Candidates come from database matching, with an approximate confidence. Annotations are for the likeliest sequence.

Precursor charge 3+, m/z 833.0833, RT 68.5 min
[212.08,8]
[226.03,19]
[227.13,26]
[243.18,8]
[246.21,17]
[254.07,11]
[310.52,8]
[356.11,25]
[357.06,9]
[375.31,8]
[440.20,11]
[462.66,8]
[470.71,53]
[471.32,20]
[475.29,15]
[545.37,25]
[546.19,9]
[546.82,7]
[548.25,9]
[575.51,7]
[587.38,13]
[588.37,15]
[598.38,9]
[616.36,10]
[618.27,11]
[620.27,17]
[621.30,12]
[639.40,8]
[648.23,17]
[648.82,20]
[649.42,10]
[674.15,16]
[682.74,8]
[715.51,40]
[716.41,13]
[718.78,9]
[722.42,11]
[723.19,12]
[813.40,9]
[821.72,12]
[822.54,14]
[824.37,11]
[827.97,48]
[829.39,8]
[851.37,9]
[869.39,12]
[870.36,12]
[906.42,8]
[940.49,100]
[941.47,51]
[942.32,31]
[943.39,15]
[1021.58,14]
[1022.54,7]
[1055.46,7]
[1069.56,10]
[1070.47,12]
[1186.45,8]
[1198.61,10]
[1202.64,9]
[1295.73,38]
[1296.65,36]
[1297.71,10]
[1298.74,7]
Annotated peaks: 246.21 -> y2 +AR | 375.31 -> y3 +E | 545.37 -> y5 +AV | 715.51 -> y7 +GI | 940.49 -> y9 +PQ | 470.71 -> y9(2+) | 1069.56 -> y10 +E | 1198.61 -> y11 +E | 1295.73 -> y12 +P | 648.82 -> y12(2+) | 243.18 -> b2 +LE | 616.36 -> b6 | 869.39 -> b9 +PGV | 1055.46 -> b10 +W | 1202.64 -> b11 +F | 827.97 -> b15(2+) | 639.40 -> y12-H2O(2+) | 598.38 -> b6-H2O | 588.37 -> a6 | 546.19 -> y5 isotope | 716.41 -> y7 isotope | 941.47 -> y9 isotope | 1296.65 -> y12 isotope
Leading candidate: LEGSTQPGVWFPEEPQGIAVEAR (secure, 99%)
Modifications: none | Calculated mass: 2496.2285 Da | Backbone bonds with an ion: 13 of 22 | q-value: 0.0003 | Peptide ends: one end was not made by the enzyme

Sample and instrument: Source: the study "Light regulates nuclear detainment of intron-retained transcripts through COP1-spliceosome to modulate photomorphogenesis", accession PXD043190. This one is from Arabidopsis thaliana. Digestion enzyme: trypsin. Spectra were acquired by HCD fragmentation; the instrument was Orbitrap Fusion. Fragment m/z values are accurate only to about 0.5.